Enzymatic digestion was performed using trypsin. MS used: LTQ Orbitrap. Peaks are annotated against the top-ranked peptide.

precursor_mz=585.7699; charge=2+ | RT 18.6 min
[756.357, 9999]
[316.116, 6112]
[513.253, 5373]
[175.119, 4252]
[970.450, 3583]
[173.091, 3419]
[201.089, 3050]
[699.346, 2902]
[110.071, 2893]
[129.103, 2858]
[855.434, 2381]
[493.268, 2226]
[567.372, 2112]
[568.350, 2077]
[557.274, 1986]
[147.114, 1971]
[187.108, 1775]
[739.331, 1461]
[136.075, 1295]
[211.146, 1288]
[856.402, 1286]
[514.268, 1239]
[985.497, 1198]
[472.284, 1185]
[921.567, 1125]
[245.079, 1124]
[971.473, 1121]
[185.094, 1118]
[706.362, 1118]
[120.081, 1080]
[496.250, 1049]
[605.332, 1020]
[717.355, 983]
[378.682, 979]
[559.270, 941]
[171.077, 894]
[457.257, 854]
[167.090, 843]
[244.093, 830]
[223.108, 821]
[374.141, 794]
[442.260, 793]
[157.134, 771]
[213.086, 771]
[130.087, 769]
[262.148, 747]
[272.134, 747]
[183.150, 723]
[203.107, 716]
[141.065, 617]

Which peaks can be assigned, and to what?
immonium H = 110.071; a2 = 173.091; y1 = 175.119; b2 = 201.089; internal-ED = 245.079; y2-NH3 = 272.134; b3 = 316.116; y6++ = 378.682; y4 = 513.253; y6-NH3 = 739.331; y6 = 756.357; y7 = 855.434; y8 = 970.450

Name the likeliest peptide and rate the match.
AEDVGWSHNR (99%)

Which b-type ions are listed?
b2 and b3.

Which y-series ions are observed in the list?
y1, y4, y6, y7 and y8.

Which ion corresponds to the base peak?
What appears at m/z 756.357 is y6, namely the last 6 residues (GWSHNR), charge 1+.

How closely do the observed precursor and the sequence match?
Theory gives m/z 585.7680; the error is then +3.3 ppm.